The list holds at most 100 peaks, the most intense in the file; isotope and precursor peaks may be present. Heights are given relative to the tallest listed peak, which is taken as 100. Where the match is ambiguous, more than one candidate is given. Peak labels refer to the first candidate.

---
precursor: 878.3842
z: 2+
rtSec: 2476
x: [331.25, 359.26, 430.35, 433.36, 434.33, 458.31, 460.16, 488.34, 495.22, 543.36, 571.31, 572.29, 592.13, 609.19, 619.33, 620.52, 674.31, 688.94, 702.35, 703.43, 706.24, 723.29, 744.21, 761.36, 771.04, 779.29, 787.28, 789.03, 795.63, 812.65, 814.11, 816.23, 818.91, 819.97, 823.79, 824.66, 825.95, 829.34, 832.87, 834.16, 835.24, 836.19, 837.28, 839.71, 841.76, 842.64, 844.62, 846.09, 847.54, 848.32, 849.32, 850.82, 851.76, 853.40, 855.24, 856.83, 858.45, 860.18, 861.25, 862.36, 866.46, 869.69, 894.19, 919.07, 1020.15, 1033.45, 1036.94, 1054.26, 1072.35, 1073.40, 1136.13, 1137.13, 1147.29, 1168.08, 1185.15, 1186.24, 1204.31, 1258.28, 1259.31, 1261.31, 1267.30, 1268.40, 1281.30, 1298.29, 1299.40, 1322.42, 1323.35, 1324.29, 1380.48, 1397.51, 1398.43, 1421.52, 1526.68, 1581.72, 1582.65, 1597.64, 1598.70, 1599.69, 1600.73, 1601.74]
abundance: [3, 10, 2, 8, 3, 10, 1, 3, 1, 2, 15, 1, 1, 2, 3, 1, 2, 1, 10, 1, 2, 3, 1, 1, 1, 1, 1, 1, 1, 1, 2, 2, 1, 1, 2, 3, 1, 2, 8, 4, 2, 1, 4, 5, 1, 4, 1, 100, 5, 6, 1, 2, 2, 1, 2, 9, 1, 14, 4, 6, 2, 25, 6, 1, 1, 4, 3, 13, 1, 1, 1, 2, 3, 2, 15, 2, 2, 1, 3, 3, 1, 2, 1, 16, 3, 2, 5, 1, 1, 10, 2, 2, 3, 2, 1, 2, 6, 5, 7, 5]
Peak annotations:
723.29,y5
837.28,y6 +N
894.19,y7 +G
1054.26,y8 +C(cam)
1185.15,y9 +M
1298.29,y10 +L
1397.51,y11 +V
359.26,b1 +(tmt)-E
458.31,b2 +V
571.31,b3 +L
702.35,b4 +M
862.36,b5 +C(cam)
1033.45,b7 +GN
1147.29,b8 +N
331.25,a1
430.35,a2
572.29,b3 isotope
703.43,b4 isotope
1186.24,y9 isotope
1299.40,y10 isotope
1398.43,y11 isotope
Possible peptides:
1) (tmt)-EVLMC(cam)GNNNC(cam)C(cam)R (99%)
Modifications: a TMT 6/10/11-plex tag on the N-terminus, carbamidomethylation on C5, carbamidomethylation on C10 and carbamidomethylation on C11; Precursor error: +0.8 ppm; Backbone bonds with an ion: 8 of 11; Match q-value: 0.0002; Source protein: DNA (cytosine-5)-methyltransferase 3A (DNMT3A, Q9Y6K1); Residues: 545-556; Order taken from the database: N9-R12

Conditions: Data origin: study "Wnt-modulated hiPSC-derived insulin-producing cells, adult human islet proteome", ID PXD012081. Sample: Homo sapiens. Recorded for this sample: run type: fraction series; material: hiPSC-derived pancreatic endocrine cells and adult pancreatic islets (mixed in TMT pool); extract: basic pH reversed-phase peptide fraction. The digesting enzyme was trypsin. The fragmentation method was CID, and the measurements were made on Orbitrap Fusion. Expect fragment mass errors of up to 0.5 m/z.